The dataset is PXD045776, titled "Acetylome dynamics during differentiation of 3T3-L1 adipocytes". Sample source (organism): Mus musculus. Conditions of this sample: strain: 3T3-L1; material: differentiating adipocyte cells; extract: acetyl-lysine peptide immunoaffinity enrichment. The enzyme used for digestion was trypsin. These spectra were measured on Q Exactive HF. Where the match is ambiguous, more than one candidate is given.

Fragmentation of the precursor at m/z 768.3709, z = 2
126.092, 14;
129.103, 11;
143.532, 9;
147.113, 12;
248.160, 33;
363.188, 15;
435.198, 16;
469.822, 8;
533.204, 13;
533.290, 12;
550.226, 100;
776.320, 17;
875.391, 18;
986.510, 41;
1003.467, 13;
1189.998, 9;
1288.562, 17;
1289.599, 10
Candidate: RYDDPEVQK[Acetyl]DTK
Posterior probability: 99%
Competing matches: -
Molecular formula: C65H102N18O25; Mass error: +0.6 ppm; Bonds covered: 8 of 11; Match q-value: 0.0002; Protein's organism: Mus musculus; Neutral mass: 1534.727 Da; Order taken from the database: R1-D3, P5-E6
Peak identities:
b4: 550.226
y8: 986.510
y2: 248.160
b7: 875.391
b6: 776.320
b10: 1288.562
b3: 435.198
y3: 363.188
Imm-K(ac)-17: 126.092
b4-17: 533.204
y1: 147.113
y4: 533.290
y1-18: 129.103